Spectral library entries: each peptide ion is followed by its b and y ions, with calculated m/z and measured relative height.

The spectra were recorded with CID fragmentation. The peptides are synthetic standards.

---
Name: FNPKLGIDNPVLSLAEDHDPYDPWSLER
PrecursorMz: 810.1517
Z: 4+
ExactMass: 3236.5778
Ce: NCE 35
peak_list:
  - {Mz: 262.119, i: 6.0, assignment: "b2"}
  - {Mz: 385.732, i: 2.0, assignment: "b7^2"}
  - {Mz: 394.208, i: 21.0, assignment: "y6^2"}
  - {Mz: 417.246, i: 2.0, assignment: "y3"}
  - {Mz: 451.722, i: 4.0, assignment: "y7^2"}
  - {Mz: 487.266, i: 1.0, assignment: "b4"}
  - {Mz: 500.267, i: 3.0, assignment: "b9^2"}
  - {Mz: 504.278, i: 9.0, assignment: "y4"}
  - {Mz: 510.560, i: 1.0, assignment: "y12^3"}
  - {Mz: 548.793, i: 12.0, assignment: "b10^2"}
  - {Mz: 577.253, i: 1.0, assignment: "y14^3"}
  - {Mz: 581.780, i: 5.0, assignment: "y9^2"}
  - {Mz: 598.327, i: 17.0, assignment: "b11^2"}
  - {Mz: 600.350, i: 2.0, assignment: "b5"}
  - {Mz: 614.948, i: 1.0, assignment: "y15^3"}
  - {Mz: 639.293, i: 2.0, assignment: "y10^2"}
  - {Mz: 654.869, i: 7.0, assignment: "b12^2"}
  - {Mz: 657.372, i: 2.0, assignment: "b6"}
  - {Mz: 681.653, i: 6.0, assignment: "y17^3"}
  - {Mz: 690.357, i: 9.0, assignment: "y5"}
  - {Mz: 692.685, i: 6.0, assignment: "b19^3"}
  - {Mz: 698.385, i: 8.0, assignment: "b13^2"}
  - {Mz: 707.823, i: 5.0, assignment: "y11^2"}
  - {Mz: 714.676, i: 2.0, assignment: "y18^3"}
  - {Mz: 725.036, i: 9.0, assignment: "b20^3"}
  - {Mz: 747.027, i: 33.0, assignment: "y19^3"}
  - {Mz: 754.927, i: 16.0, assignment: "b14^2"}
  - {Mz: 765.336, i: 8.0, assignment: "y12^2"}
  - {Mz: 770.456, i: 11.0, assignment: "b7"}
  - {Mz: 779.390, i: 6.0, assignment: "b21^3"}
  - {Mz: 785.041, i: 6.0, assignment: "y20^3"}
  - {Mz: 787.410, i: 44.0, assignment: "y6"}
  - {Mz: 790.446, i: 12.0, assignment: "b15^2"}
  - {Mz: 817.732, i: 1.0, assignment: "b22^3"}
  - {Mz: 823.384, i: 1.0, assignment: "y21^3"}
  - {Mz: 829.858, i: 10.0, assignment: "y13^2"}
  - {Mz: 850.083, i: 5.0, assignment: "b23^3"}
  - {Mz: 854.967, i: 3.0, assignment: "b16^2"}
  - {Mz: 861.078, i: 3.0, assignment: "y22^3"}
  - {Mz: 865.376, i: 53.0, assignment: "y14^2"}
  - {Mz: 880.086, i: 2.0, assignment: "y23^3"}
  - {Mz: 885.483, i: 5.0, assignment: "b8"}
  - {Mz: 902.437, i: 13.0, assignment: "y7"}
  - {Mz: 912.110, i: 4.0, assignment: "b24^3"}
  - {Mz: 912.481, i: 3.0, assignment: "b17^2"}
  - {Mz: 917.780, i: 3.0, assignment: "y24^3"}
  - {Mz: 921.918, i: 19.0, assignment: "y15^2"}
  - {Mz: 941.120, i: 3.0, assignment: "b25^3"}
  - {Mz: 960.479, i: 3.0, assignment: "y25^3"}
  - {Mz: 965.434, i: 63.0, assignment: "y16^2"}
  - {Mz: 978.815, i: 3.0, assignment: "b26^3"}
  - {Mz: 981.010, i: 4.0, assignment: "b18^2"}
  - {Mz: 992.829, i: 60.0, assignment: "y26^3"}
  - {Mz: 999.526, i: 17.0, assignment: "b9"}
  - {Mz: 1021.976, i: 100.0, assignment: "y17^2"}
  - {Mz: 1030.844, i: 5.0, assignment: "y27^3"}
  - {Mz: 1038.523, i: 12.0, assignment: "b19^2"}
  - {Mz: 1065.500, i: 4.0, assignment: "y8"}
  - {Mz: 1071.510, i: 8.0, assignment: "y18^2"}
  - {Mz: 1087.050, i: 7.0, assignment: "b20^2"}
  - {Mz: 1096.579, i: 4.0, assignment: "b10"}
  - {Mz: 1120.037, i: 14.0, assignment: "y19^2"}
  - {Mz: 1162.553, i: 5.0, assignment: "y9"}
  - {Mz: 1168.582, i: 9.0, assignment: "b21^2"}
  - {Mz: 1177.058, i: 1.0, assignment: "y20^2"}
  - {Mz: 1195.647, i: 2.0, assignment: "b11"}
  - {Mz: 1226.095, i: 32.0, assignment: "b22^2"}

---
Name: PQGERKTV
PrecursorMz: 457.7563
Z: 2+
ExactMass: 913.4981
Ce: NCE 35
peak_list:
  - {Mz: 219.134, i: 8.3, assignment: "y2"}
  - {Mz: 226.119, i: 30.2, assignment: "b2"}
  - {Mz: 283.140, i: 3.1, assignment: "b3"}
  - {Mz: 345.201, i: 1.0, assignment: "y6^2"}
  - {Mz: 347.229, i: 3.1, assignment: "y3"}
  - {Mz: 348.693, i: 31.2, assignment: "b6^2"}
  - {Mz: 399.217, i: 42.7, assignment: "b7^2"}
  - {Mz: 409.230, i: 24.0, assignment: "y7^2"}
  - {Mz: 412.183, i: 12.5, assignment: "b4"}
  - {Mz: 503.330, i: 20.8, assignment: "y4"}
  - {Mz: 568.284, i: 5.2, assignment: "b5"}
  - {Mz: 632.373, i: 4.2, assignment: "y5"}
  - {Mz: 689.394, i: 100.0, assignment: "y6"}
  - {Mz: 696.379, i: 17.7, assignment: "b6"}
  - {Mz: 817.453, i: 14.6, assignment: "y7"}

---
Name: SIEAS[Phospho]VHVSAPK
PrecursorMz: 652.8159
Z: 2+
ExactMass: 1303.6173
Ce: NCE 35
peak_list:
  - {Mz: 201.123, i: 24.0, assignment: "b2"}
  - {Mz: 244.166, i: 42.0, assignment: "y2"}
  - {Mz: 315.203, i: 22.0, assignment: "y3"}
  - {Mz: 319.685, i: 3.0, assignment: "y6^2"}
  - {Mz: 330.166, i: 31.0, assignment: "b3"}
  - {Mz: 369.219, i: 13.0, assignment: "y7^2"}
  - {Mz: 401.203, i: 12.0, assignment: "b4"}
  - {Mz: 402.235, i: 74.0, assignment: "y4"}
  - {Mz: 452.202, i: 13.0, assignment: "b8^2"}
  - {Mz: 488.237, i: 23.0, assignment: "y9^2"}
  - {Mz: 495.718, i: 16.0, assignment: "b9^2"}
  - {Mz: 501.303, i: 39.0, assignment: "y5"}
  - {Mz: 531.237, i: 19.0, assignment: "b10^2"}
  - {Mz: 552.758, i: 32.0, assignment: "y10^2"}
  - {Mz: 568.201, i: 56.0, assignment: "b5"}
  - {Mz: 579.763, i: 12.0, assignment: "b11^2"}
  - {Mz: 609.300, i: 25.0, assignment: "y11^2"}
  - {Mz: 638.362, i: 100.0, assignment: "y6"}
  - {Mz: 667.270, i: 2.0, assignment: "b6"}
  - {Mz: 737.430, i: 27.0, assignment: "y7"}
  - {Mz: 804.329, i: 26.0, assignment: "b7"}
  - {Mz: 903.397, i: 40.0, assignment: "b8"}
  - {Mz: 904.429, i: 41.0, assignment: "y8"}
  - {Mz: 975.466, i: 40.0, assignment: "y9"}
  - {Mz: 990.429, i: 17.0, assignment: "b9"}
  - {Mz: 1061.466, i: 31.0, assignment: "b10"}
  - {Mz: 1104.509, i: 9.0, assignment: "y10"}
  - {Mz: 1158.519, i: 14.0, assignment: "b11"}

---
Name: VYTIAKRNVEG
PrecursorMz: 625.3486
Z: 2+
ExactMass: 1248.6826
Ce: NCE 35
peak_list:
  - {Mz: 263.139, i: 24.7, assignment: "b2"}
  - {Mz: 364.187, i: 32.3, assignment: "b3"}
  - {Mz: 387.217, i: 7.5, assignment: "y7^2"}
  - {Mz: 416.756, i: 7.5, assignment: "b7^2"}
  - {Mz: 418.193, i: 1.1, assignment: "y4"}
  - {Mz: 443.759, i: 17.2, assignment: "y8^2"}
  - {Mz: 473.777, i: 6.5, assignment: "b8^2"}
  - {Mz: 477.271, i: 3.2, assignment: "b4"}
  - {Mz: 494.283, i: 100.0, assignment: "y9^2"}
  - {Mz: 523.311, i: 19.4, assignment: "b9^2"}
  - {Mz: 548.308, i: 4.3, assignment: "b5"}
  - {Mz: 574.294, i: 43.0, assignment: "y5"}
  - {Mz: 575.814, i: 38.7, assignment: "y10^2"}
  - {Mz: 587.833, i: 43.0, assignment: "b10^2"}
  - {Mz: 702.389, i: 44.1, assignment: "y6"}
  - {Mz: 773.426, i: 72.0, assignment: "y7"}
  - {Mz: 832.504, i: 7.5, assignment: "b7"}
  - {Mz: 886.510, i: 26.9, assignment: "y8"}
  - {Mz: 946.547, i: 6.5, assignment: "b8"}
  - {Mz: 987.558, i: 36.5, assignment: "y9"}
  - {Mz: 1045.615, i: 4.3, assignment: "b9"}

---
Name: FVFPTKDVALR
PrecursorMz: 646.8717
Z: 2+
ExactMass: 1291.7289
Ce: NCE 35
peak_list:
  - {Mz: 247.144, i: 11.0, assignment: "b2"}
  - {Mz: 359.240, i: 2.0, assignment: "y3"}
  - {Mz: 394.213, i: 3.0, assignment: "b3"}
  - {Mz: 401.743, i: 3.0, assignment: "y7^2"}
  - {Mz: 450.269, i: 37.0, assignment: "y8^2"}
  - {Mz: 458.309, i: 16.0, assignment: "y4"}
  - {Mz: 523.803, i: 100.0, assignment: "y9^2"}
  - {Mz: 573.336, i: 14.0, assignment: "y5"}
  - {Mz: 701.430, i: 5.0, assignment: "y6"}
  - {Mz: 802.478, i: 8.0, assignment: "y7"}
  - {Mz: 835.435, i: 7.0, assignment: "b7"}
  - {Mz: 899.531, i: 58.0, assignment: "y8"}
  - {Mz: 1046.599, i: 13.0, assignment: "y9"}
  - {Mz: 1118.625, i: 2.0, assignment: "b10"}

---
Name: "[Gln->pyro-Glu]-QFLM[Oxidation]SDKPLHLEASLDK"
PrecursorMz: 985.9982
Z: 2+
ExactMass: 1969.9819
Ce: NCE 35
peak_list:
  - {Mz: 372.192, i: 6.0, assignment: "b3"}
  - {Mz: 375.224, i: 2.0, assignment: "y3"}
  - {Mz: 462.256, i: 5.0, assignment: "y4"}
  - {Mz: 473.721, i: 2.0, assignment: "b8^2"}
  - {Mz: 513.285, i: 3.0, assignment: "y9^2"}
  - {Mz: 519.227, i: 11.0, assignment: "b4"}
  - {Mz: 530.263, i: 13.0, assignment: "b9^2"}
  - {Mz: 533.293, i: 10.0, assignment: "y5"}
  - {Mz: 561.811, i: 2.0, assignment: "y10^2"}
  - {Mz: 598.792, i: 7.0, assignment: "b10^2"}
  - {Mz: 606.259, i: 3.0, assignment: "b5"}
  - {Mz: 625.859, i: 14.0, assignment: "y11^2"}
  - {Mz: 655.334, i: 10.0, assignment: "b11^2"}
  - {Mz: 662.336, i: 9.0, assignment: "y6"}
  - {Mz: 683.372, i: 2.0, assignment: "y12^2"}
  - {Mz: 719.855, i: 8.0, assignment: "b12^2"}
  - {Mz: 721.286, i: 14.0, assignment: "b6"}
  - {Mz: 726.888, i: 3.0, assignment: "y13^2"}
  - {Mz: 755.374, i: 6.0, assignment: "b13^2"}
  - {Mz: 775.420, i: 13.0, assignment: "y7"}
  - {Mz: 798.890, i: 6.0, assignment: "b14^2"}
  - {Mz: 800.406, i: 3.0, assignment: "y14^2"}
  - {Mz: 849.381, i: 5.0, assignment: "b7"}
  - {Mz: 855.432, i: 11.0, assignment: "b15^2"}
  - {Mz: 856.948, i: 4.0, assignment: "y15^2"}
  - {Mz: 912.479, i: 100.0, assignment: "y8"}
  - {Mz: 930.482, i: 5.0, assignment: "y16^2"}
  - {Mz: 946.434, i: 6.0, assignment: "b8"}
  - {Mz: 1025.563, i: 4.0, assignment: "y9"}
  - {Mz: 1059.518, i: 4.0, assignment: "b9"}
  - {Mz: 1122.615, i: 40.0, assignment: "y10"}
  - {Mz: 1196.577, i: 6.0, assignment: "b10"}
  - {Mz: 1250.710, i: 15.0, assignment: "y11"}
  - {Mz: 1309.661, i: 6.0, assignment: "b11"}
  - {Mz: 1365.737, i: 2.0, assignment: "y12"}
  - {Mz: 1438.703, i: 6.0, assignment: "b12"}
  - {Mz: 1452.769, i: 3.0, assignment: "y13"}
  - {Mz: 1509.741, i: 5.0, assignment: "b13"}
  - {Mz: 1596.773, i: 4.0, assignment: "b14"}
  - {Mz: 1709.857, i: 1.0, assignment: "b15"}
  - {Mz: 1824.884, i: 9.0, assignment: "b16"}

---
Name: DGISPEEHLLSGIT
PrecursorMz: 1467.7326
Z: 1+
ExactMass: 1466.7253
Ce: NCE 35
peak_list:
  - {Mz: 740.430, i: 5.0, assignment: "y7"}
  - {Mz: 865.369, i: 16.0, assignment: "b8"}
  - {Mz: 869.473, i: 3.0, assignment: "y8"}
  - {Mz: 978.453, i: 38.0, assignment: "b9"}
  - {Mz: 1091.537, i: 46.0, assignment: "b10"}
  - {Mz: 1095.568, i: 12.0, assignment: "y10"}
  - {Mz: 1178.569, i: 25.0, assignment: "b11"}
  - {Mz: 1182.600, i: 7.0, assignment: "y11"}
  - {Mz: 1235.590, i: 23.0, assignment: "b12"}
  - {Mz: 1295.684, i: 1.0, assignment: "y12"}
  - {Mz: 1348.674, i: 100.0, assignment: "b13"}
  - {Mz: 1352.706, i: 30.0, assignment: "y13"}

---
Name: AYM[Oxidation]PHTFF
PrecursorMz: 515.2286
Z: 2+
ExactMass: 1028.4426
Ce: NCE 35
peak_list:
  - {Mz: 166.086, i: 12.0, assignment: "y1"}
  - {Mz: 235.108, i: 25.0, assignment: "b2"}
  - {Mz: 313.155, i: 8.0, assignment: "y2"}
  - {Mz: 382.143, i: 21.0, assignment: "b3"}
  - {Mz: 398.178, i: 17.0, assignment: "y6^2"}
  - {Mz: 414.202, i: 4.0, assignment: "y3"}
  - {Mz: 432.689, i: 21.0, assignment: "b7^2"}
  - {Mz: 479.196, i: 2.0, assignment: "b4"}
  - {Mz: 479.710, i: 21.0, assignment: "y7^2"}
  - {Mz: 551.261, i: 11.0, assignment: "y4"}
  - {Mz: 616.255, i: 7.0, assignment: "b5"}
  - {Mz: 648.314, i: 100.0, assignment: "y5"}
  - {Mz: 717.302, i: 7.0, assignment: "b6"}
  - {Mz: 795.349, i: 93.0, assignment: "y6"}
  - {Mz: 864.371, i: 29.0, assignment: "b7"}
  - {Mz: 958.413, i: 1.0, assignment: "y7"}

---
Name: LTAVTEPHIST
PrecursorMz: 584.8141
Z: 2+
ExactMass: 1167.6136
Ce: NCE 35
peak_list:
  - {Mz: 207.098, i: 2.0, assignment: "y2"}
  - {Mz: 215.139, i: 12.0, assignment: "b2"}
  - {Mz: 286.176, i: 6.0, assignment: "b3"}
  - {Mz: 320.182, i: 1.0, assignment: "y3"}
  - {Mz: 385.245, i: 24.0, assignment: "b4"}
  - {Mz: 442.230, i: 1.0, assignment: "y8^2"}
  - {Mz: 457.241, i: 3.0, assignment: "y4"}
  - {Mz: 477.748, i: 10.0, assignment: "y9^2"}
  - {Mz: 481.769, i: 4.0, assignment: "b9^2"}
  - {Mz: 486.292, i: 11.0, assignment: "b5"}
  - {Mz: 525.285, i: 17.0, assignment: "b10^2"}
  - {Mz: 528.272, i: 4.0, assignment: "y10^2"}
  - {Mz: 554.293, i: 51.0, assignment: "y5"}
  - {Mz: 615.335, i: 18.0, assignment: "b6"}
  - {Mz: 683.336, i: 26.0, assignment: "y6"}
  - {Mz: 712.388, i: 2.0, assignment: "b7"}
  - {Mz: 784.384, i: 100.0, assignment: "y7"}
  - {Mz: 849.446, i: 3.0, assignment: "b8"}
  - {Mz: 883.452, i: 22.0, assignment: "y8"}
  - {Mz: 954.489, i: 52.0, assignment: "y9"}
  - {Mz: 962.531, i: 6.0, assignment: "b9"}
  - {Mz: 1049.563, i: 2.0, assignment: "b10"}
  - {Mz: 1055.537, i: 2.0, assignment: "y10"}

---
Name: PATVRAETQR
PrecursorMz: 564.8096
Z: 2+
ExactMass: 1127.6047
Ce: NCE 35
peak_list:
  - {Mz: 169.097, i: 6.0, assignment: "b2"}
  - {Mz: 175.119, i: 24.0, assignment: "y1"}
  - {Mz: 270.145, i: 13.0, assignment: "b3"}
  - {Mz: 303.178, i: 9.0, assignment: "y2"}
  - {Mz: 363.201, i: 2.0, assignment: "b7^2"}
  - {Mz: 369.213, i: 7.0, assignment: "b4"}
  - {Mz: 380.707, i: 6.0, assignment: "y6^2"}
  - {Mz: 404.225, i: 97.0, assignment: "y3"}
  - {Mz: 413.725, i: 8.0, assignment: "b8^2"}
  - {Mz: 430.241, i: 22.0, assignment: "y7^2"}
  - {Mz: 477.754, i: 12.0, assignment: "b9^2"}
  - {Mz: 480.765, i: 16.0, assignment: "y8^2"}
  - {Mz: 516.283, i: 20.0, assignment: "y9^2"}
  - {Mz: 525.314, i: 41.0, assignment: "b5"}
  - {Mz: 533.268, i: 75.0, assignment: "y4"}
  - {Mz: 596.352, i: 10.0, assignment: "b6"}
  - {Mz: 604.305, i: 65.0, assignment: "y5"}
  - {Mz: 725.394, i: 100.0, assignment: "b7"}
  - {Mz: 760.406, i: 3.0, assignment: "y6"}
  - {Mz: 826.442, i: 15.0, assignment: "b8"}
  - {Mz: 954.500, i: 71.0, assignment: "b9"}
  - {Mz: 1031.559, i: 3.0, assignment: "y9"}

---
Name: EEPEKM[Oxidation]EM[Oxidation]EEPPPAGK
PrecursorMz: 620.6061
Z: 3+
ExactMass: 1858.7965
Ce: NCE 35
peak_list:
  - {Mz: 259.092, i: 9.8, assignment: "b2"}
  - {Mz: 283.668, i: 25.5, assignment: "y6^2"}
  - {Mz: 372.224, i: 3.9, assignment: "y4"}
  - {Mz: 445.184, i: 2.0, assignment: "b7^2"}
  - {Mz: 469.277, i: 7.8, assignment: "y5"}
  - {Mz: 485.188, i: 2.0, assignment: "b4"}
  - {Mz: 486.229, i: 5.9, assignment: "y9^2"}
  - {Mz: 518.702, i: 45.1, assignment: "b8^2"}
  - {Mz: 550.750, i: 2.0, assignment: "y10^2"}
  - {Mz: 566.330, i: 98.1, assignment: "y6"}
  - {Mz: 583.223, i: 3.9, assignment: "b9^2"}
  - {Mz: 647.744, i: 9.8, assignment: "b10^2"}
  - {Mz: 688.315, i: 13.7, assignment: "y12^2"}
  - {Mz: 695.372, i: 7.8, assignment: "y7"}
  - {Mz: 696.271, i: 3.9, assignment: "b11^2"}
  - {Mz: 752.837, i: 3.9, assignment: "y13^2"}
  - {Mz: 793.323, i: 3.9, assignment: "b13^2"}
  - {Mz: 801.363, i: 100.0, assignment: "y14^2"}
  - {Mz: 824.415, i: 9.8, assignment: "y8"}
  - {Mz: 857.353, i: 2.0, assignment: "b15^2"}